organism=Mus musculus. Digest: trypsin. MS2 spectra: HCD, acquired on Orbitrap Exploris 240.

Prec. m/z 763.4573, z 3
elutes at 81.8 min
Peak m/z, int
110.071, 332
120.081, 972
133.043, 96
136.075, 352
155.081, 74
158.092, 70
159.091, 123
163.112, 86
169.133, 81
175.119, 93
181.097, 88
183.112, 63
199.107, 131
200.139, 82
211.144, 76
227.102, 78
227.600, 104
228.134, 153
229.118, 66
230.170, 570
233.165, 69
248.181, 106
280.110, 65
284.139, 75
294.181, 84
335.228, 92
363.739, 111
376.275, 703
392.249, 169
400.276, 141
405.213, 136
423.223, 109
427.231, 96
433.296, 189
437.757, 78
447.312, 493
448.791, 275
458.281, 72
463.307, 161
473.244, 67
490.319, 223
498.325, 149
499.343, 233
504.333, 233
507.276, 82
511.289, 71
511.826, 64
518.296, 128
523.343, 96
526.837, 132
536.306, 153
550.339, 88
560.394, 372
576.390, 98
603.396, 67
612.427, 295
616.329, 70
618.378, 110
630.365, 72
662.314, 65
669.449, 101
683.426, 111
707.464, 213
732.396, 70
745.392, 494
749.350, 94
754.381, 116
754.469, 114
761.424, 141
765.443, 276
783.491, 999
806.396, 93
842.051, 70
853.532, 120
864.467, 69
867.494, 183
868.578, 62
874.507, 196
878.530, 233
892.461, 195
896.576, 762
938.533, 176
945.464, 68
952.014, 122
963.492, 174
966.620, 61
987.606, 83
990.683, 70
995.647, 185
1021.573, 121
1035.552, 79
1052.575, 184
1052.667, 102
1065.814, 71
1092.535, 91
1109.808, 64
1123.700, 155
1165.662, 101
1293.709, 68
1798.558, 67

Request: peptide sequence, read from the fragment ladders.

The 3+ precursor at m/z 763.4573 corresponds to a neutral mass of 2287.350 Da.

For the y series, read from the C-terminus and start from water plus a proton (19.018):
y1 376.275: +357.257 = K(+229.16)
y2 447.312: +71.037 = A
y3 560.394: +113.082 = L/I
y4 707.464: +147.070 = F
y5 867.494: +160.030 = C(+57.02)
y6 938.533: +71.039 = A
y7 1052.575: +114.042 = N
y8 1165.662: +113.087 = L/I
y? 1293.709: +128.047 = maybe Q, or A + G; order not shown
Subtract the last y ion from the whole peptide (MH+): 994.65 = an open gap

b series, N-terminal end first, starting from the mass of a proton (1.007):
b2 400.276: +399.269 = maybe A + V, or G + L/I, after taking off the terminal +229.16; order not shown
b3 499.343: +99.067 = V
b4 612.427: +113.084 = L/I
b5 669.449: +57.022 = G
b? 783.491: +114.042 = possibly N, or G + G
b? 896.576: +113.085 = L/I
b? 995.647: +99.071 = V
b? 1052.667: +57.020 = G
b? 1123.700: +71.033 = A

Partial sequence: {399.269}VLG{114.042}LVGALNAC(cam)FLAK(tmt). Read L as L or I.

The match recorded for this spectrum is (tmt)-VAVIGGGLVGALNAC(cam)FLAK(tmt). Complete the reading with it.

399.269: (tmt)-VA, 399.268 by calculation
114.042: GG, 114.043 by calculation
The peptide's calculated mass is 2287.349 Da.

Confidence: 99%
Peak assignments: 120.08 [F immonium] | 133.04 [C(cam) immonium] | 228.13 [int(IGG)] | 230.17 [intact tag] | 376.28 [y1] | 400.28 [b2] | 447.31 [y2] | 499.34 [b3] | 560.39 [y3] | 612.43 [b4] | 630.37 [y17+++] | 669.45 [b5] | 707.46 [y4] | 783.49 [b7] | 867.49 [y5] | 868.58 [a8] | 896.58 [b8] | 938.53 [y6] | 995.65 [b9] | 1035.55 [y7-NH3] | 1052.58 [y7] | 1052.67 [b10] | 1123.70 [b11] | 1165.66 [y8] | 1293.71 [y10]